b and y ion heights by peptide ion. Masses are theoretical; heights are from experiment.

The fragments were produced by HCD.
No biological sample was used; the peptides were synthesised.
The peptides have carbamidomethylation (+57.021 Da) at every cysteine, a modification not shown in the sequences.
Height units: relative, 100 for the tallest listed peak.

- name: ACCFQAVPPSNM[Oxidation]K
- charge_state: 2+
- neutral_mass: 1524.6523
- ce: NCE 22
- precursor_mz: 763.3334
[232.075,2] <b2>
[392.106,4] <b3>
[408.191,2] <y3>
[539.174,2] <b4>
[592.276,2] <y5>
[647.800,2] <y11++>
[667.233,4] <b5>
[689.329,100] <y6>
[738.270,12] <b6>
[788.397,8] <y7>
[837.338,43] <b7>
[859.434,6] <y8>
[987.493,3] <y9>
[1134.561,3] <y10>
[1294.592,2] <y11>

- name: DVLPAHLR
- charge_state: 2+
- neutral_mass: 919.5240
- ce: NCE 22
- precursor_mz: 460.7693
[215.103,42] <b2>
[297.180,40] <y5++>
[328.187,15] <b3>
[353.722,37] <y6++>
[403.256,2] <y7++>
[425.262,2] <y3>
[496.299,3] <y4>
[593.352,100] <y5>
[706.436,14] <y6>

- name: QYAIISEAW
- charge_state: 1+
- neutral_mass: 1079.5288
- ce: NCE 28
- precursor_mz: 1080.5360
[205.097,7] <y1>
[276.134,10] <y2>
[292.129,33] <b2>
[363.166,100] <b3>
[476.250,100] <b4>
[492.209,9] <y4>
[589.334,35] <b5>
[605.293,11] <y5>
[676.366,10] <b6>
[718.377,7] <y6>
[805.409,16] <b7>
[876.446,22] <b8>

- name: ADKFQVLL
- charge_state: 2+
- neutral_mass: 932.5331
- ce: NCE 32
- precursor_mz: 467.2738
[132.102,62] <y1>
[187.071,6] <b2>
[245.186,43] <y2>
[295.650,15] <b5++>
[315.166,11] <b3>
[345.184,3] <b6++>
[462.235,17] <b4>
[590.293,75] <b5>
[689.362,100] <b6>
[747.476,5] <y6>
[802.446,10] <b7>

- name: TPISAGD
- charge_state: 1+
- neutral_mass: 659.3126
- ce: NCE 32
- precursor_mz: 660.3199
[191.066,18] <y2>
[199.108,100] <b2>
[262.103,15] <y3>
[312.192,95] <b3>
[349.135,20] <y4>
[399.224,75] <b4>
[470.261,21] <b5>
[559.272,49] <y6>